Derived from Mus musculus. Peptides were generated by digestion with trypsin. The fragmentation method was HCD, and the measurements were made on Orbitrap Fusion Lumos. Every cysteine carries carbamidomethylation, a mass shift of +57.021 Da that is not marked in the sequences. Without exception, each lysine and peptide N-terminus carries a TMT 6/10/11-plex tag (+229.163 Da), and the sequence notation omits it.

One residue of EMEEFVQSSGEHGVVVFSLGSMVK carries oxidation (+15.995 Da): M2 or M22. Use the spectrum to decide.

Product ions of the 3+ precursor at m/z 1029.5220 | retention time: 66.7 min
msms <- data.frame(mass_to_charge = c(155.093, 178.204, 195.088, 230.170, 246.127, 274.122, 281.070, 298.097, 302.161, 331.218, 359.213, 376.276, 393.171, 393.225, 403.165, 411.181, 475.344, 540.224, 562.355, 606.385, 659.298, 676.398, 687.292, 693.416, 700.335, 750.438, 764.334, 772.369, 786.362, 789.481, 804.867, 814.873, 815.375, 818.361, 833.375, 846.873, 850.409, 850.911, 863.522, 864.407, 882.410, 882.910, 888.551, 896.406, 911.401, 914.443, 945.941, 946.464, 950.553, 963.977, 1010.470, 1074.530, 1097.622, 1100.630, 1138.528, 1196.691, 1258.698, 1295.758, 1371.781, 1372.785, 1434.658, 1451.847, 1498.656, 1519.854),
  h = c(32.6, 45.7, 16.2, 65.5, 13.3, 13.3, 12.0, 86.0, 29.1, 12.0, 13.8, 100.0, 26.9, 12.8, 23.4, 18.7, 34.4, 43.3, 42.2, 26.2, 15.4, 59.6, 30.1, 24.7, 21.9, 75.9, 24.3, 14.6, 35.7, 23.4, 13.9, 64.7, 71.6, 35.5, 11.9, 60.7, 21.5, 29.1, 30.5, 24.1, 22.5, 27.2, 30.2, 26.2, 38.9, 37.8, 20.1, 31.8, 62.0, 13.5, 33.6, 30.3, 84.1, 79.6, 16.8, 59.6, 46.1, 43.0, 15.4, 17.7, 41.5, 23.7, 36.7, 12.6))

The ions y5 at 750.438, y7 at 950.553 and y8 at 1097.622 fit M2 and not M22. M2 bears the modification, and the peptide is EM(ox)EEFVQSSGEHGVVVFSLGSMVK.

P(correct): 99%
Peak annotations: 376.276 is y1 +K, 475.344 is y2 +V, 606.385 is y3 +M, 693.416 is y4 +S, 750.438 is y5 +G, 863.522 is y6 +L, 950.553 is y7 +S, 1097.622 is y8 +F, 1196.691 is y9 +V, 1295.758 is y10 +V, 1451.847 is y12 +GV, 359.213 is b1 +E, 764.334 is b4 +M(ox)EE, 911.401 is b5 +F, 1010.470 is b6 +V, 1138.528 is b7 +Q, 1498.656 is b11, 818.361 is b12++ +H, 846.873 is b13++ +G, 896.406 is b14++ +V, 945.941 is b15++ +V, 700.335 is b4-CH4SO, 1074.530 is b7-CH4SO, 1434.658 is b11-CH4SO, 331.218 is a1, 195.088 is HG internal, 393.225 is HGVV internal, 230.170 is whole tag